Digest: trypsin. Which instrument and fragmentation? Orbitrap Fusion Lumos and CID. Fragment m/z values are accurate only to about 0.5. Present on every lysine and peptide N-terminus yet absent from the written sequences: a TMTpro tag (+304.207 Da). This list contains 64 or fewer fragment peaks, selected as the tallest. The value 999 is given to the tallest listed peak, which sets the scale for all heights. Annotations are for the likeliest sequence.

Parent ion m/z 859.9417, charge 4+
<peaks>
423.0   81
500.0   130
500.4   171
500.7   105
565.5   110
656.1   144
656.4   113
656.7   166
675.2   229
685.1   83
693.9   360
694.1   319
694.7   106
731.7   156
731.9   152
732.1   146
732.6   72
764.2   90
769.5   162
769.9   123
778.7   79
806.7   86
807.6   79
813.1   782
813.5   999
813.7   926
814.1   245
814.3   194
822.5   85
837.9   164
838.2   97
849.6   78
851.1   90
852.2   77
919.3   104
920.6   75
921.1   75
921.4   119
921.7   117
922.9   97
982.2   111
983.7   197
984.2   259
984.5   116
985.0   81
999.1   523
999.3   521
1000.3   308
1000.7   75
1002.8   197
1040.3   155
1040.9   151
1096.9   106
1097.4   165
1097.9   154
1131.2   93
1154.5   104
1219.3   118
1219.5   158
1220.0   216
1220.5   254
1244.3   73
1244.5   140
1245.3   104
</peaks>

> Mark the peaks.
mz,ion
675.2,y5
999.1,y8
1244.5,y10
1220.5,y20^2
837.9,b9^2
984.2,b11^2
1040.9,b12^2
1096.9,b13^2
1219.5,b15^2
500.0,b3^2 or y8^2
1245.3,y10 M+1

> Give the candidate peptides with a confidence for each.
{"FNKDQQSAFYEILNMPNLNEEQR": "secure"}